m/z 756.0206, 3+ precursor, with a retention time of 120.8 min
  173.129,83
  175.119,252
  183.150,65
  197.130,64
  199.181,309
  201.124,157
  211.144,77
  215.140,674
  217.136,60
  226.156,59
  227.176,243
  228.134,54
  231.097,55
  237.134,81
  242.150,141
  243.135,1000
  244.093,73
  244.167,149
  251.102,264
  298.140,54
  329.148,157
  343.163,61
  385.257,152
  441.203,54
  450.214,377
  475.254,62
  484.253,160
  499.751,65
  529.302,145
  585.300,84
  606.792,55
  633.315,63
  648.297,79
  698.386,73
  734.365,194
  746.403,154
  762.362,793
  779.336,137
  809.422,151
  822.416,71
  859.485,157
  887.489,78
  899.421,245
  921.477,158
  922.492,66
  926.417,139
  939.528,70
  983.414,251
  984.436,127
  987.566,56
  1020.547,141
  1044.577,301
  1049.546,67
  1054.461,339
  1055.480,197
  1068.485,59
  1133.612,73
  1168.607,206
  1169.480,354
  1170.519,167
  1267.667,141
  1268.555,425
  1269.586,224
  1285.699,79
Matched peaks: 175.119 y1 +R, 648.297 y5, 779.336 y6 +M, 926.417 y7 +F, 983.414 y8 +G, 1054.461 y9 +A, 1169.480 y10 +D, 1268.555 y11 +V, 1055.480 y18^2+, 633.315 b5, 762.362 b6 +E, 899.421 b7 +H, 450.214 b7^2+, 499.751 b8^2+ +V, 606.792 b10^2+ +VD, 441.203 b7-H2O^2+, 734.365 a6, 244.093 DAG internal, 343.163 VDAG internal
Hits:
1. RFPTMEHVVDAGFMSQEER - 99%
Modifications: none; Precursor error: +4.1 ppm; Precursor neutral mass: 2265.040 Da; Stretches of unproven order: F2-M5, S15-E18

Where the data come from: Sample from Homo sapiens. Recorded for this sample: material: colon mucosa biopsy; clinical group: rheumatoid arthritis, gastrointestinal healthy; method: label-free LC-MS/MS, Q Exactive Plus, positive DDA. The digesting enzyme was trypsin. Precursors were fragmented using HCD.